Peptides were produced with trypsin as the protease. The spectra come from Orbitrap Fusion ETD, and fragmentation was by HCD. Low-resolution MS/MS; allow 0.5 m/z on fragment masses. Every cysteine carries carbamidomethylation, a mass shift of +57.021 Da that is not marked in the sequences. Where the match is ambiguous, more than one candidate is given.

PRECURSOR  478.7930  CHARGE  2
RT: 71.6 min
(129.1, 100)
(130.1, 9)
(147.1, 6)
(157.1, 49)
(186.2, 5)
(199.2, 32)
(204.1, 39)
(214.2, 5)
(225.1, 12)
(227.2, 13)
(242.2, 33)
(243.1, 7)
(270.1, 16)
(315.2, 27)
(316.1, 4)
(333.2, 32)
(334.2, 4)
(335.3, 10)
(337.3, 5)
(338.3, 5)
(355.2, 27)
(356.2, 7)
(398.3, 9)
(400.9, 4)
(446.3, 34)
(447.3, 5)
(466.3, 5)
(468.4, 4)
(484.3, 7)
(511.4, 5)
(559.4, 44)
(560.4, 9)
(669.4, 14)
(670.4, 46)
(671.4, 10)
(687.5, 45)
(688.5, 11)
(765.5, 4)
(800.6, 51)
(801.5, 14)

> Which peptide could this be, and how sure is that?
(carb)-IIQLIEGK
Reliability: 0.90

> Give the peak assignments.
- 129.1: a1
- 147.1: y1
- 157.1: b1
- 186.2: y2-H2O
- 204.1: y2
- 242.2: a2
- 270.1: b2
- 315.2: y3-H2O
- 333.2: y3
- 335.3: y6-H2O^2
- 398.3: b3
- 400.9: y7^2
- 446.3: y4
- 447.3: y4 13C
- 511.4: b4
- 559.4: y5
- 560.4: y5 13C
- 669.4: y6-H2O
- 670.4: y6-NH3
- 671.4: y6-NH3 13C
- 687.5: y6
- 688.5: y6 13C
- 800.6: y7
- 801.5: y7 13C

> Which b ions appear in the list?
b1, b2, b3 and b4.

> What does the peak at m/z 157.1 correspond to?
mz=157.1; ion=b1; description=the first residue (I), charge 1+